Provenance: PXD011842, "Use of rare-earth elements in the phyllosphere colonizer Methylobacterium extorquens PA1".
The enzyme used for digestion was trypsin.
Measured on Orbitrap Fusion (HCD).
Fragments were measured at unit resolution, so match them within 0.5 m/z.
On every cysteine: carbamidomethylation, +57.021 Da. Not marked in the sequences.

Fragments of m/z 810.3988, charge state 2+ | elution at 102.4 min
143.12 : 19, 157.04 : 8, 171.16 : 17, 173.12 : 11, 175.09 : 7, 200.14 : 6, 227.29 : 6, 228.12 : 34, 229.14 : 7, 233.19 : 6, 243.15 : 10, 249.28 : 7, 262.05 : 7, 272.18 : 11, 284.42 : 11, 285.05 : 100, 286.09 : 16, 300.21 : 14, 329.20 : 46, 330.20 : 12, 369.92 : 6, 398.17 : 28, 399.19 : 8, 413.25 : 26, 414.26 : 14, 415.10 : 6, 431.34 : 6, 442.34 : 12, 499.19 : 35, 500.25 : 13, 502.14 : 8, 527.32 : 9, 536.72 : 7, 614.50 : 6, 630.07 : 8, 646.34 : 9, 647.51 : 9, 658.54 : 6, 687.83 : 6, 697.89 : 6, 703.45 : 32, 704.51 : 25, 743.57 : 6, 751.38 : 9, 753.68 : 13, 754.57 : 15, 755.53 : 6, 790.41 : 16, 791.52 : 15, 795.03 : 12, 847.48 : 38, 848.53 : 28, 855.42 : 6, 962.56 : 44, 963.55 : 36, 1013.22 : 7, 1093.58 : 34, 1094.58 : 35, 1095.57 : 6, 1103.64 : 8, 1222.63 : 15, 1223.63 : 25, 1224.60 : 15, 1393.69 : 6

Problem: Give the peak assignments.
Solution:
y1	175.09
y2	272.18
y3	329.20
y4	442.34
y5	499.19
y6	646.34
y7	703.45
y8	790.41
y9	847.48
y10	962.56
y11	1093.58
y12	1222.63
y15^2+	753.68
b2	228.12
b3	285.05
b4	398.17
b5	527.32
b6	658.54
y1-H2O	157.04
y14-H2O^2+	687.83
b11-H2O	1103.64
a2	200.14
b4 iso1	399.19
y5 iso1	500.25

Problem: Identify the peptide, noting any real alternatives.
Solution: {"(+43.01)-AIGLEMDGSGFGLGPR": 0.85}

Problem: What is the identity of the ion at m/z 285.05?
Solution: m/z 285.05, ion b3, the first 3 residues (AIG), charge 1+.

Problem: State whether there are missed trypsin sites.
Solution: No, none.

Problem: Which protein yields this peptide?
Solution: Glutathione-dependent peroxiredoxin (BK022_06825, A0A1S1P7G3), residues 108 to 123 (other genes whose proteins hold it: 1).